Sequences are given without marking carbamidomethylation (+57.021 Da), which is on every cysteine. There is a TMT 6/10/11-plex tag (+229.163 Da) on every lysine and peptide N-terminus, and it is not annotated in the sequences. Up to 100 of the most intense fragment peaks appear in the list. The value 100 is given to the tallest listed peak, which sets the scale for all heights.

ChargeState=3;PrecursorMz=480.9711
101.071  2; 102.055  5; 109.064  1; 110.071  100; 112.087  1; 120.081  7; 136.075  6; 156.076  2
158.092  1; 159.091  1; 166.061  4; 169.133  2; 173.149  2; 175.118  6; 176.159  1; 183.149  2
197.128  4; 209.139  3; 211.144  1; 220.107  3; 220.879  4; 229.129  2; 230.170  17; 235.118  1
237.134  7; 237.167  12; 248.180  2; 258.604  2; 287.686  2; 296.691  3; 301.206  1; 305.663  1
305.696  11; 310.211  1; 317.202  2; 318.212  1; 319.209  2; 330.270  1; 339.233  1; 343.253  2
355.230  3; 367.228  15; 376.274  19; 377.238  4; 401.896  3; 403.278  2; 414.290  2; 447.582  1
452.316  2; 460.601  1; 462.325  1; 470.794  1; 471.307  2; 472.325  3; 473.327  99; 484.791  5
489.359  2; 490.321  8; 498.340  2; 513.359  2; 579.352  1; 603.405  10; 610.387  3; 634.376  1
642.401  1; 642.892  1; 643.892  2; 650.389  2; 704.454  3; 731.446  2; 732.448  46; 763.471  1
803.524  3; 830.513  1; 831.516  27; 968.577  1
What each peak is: 102.055 [imm. E], 110.071 [imm. H], 120.081 [imm. F], 209.139 [internal VH-CO], 230.170 [tag ion], 235.118 [internal HP], 237.134 [internal VH], 237.167 [y2++], 305.696 [y3++], 355.230 [y4++], 376.274 [y1], 377.238 [b1], 462.325 [a2], 473.327 [y2], 484.791 [b6++], 490.321 [b2], 603.405 [b3], 610.387 [y3], 704.454 [a4], 732.448 [b4], 803.524 [a5], 831.516 [b5], 968.577 [b6]
What it could be:
1. FLLEVHPK [99%]
Mods: only the fixed ones; Elemental formula: C64[13C]8H115N13[15N]2O15; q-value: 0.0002; Observed mass: 1439.891 Da; Residues whose order the peaks leave open: none

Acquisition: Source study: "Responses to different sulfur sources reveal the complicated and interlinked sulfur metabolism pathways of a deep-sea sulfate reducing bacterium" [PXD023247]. The sample originates from Oceanidesulfovibrio marinus. Experimental condition: run type: fraction series; strain: CS1; material: cells. The protease used was trypsin. Instrument and fragmentation method: Q Exactive Plus, HCD.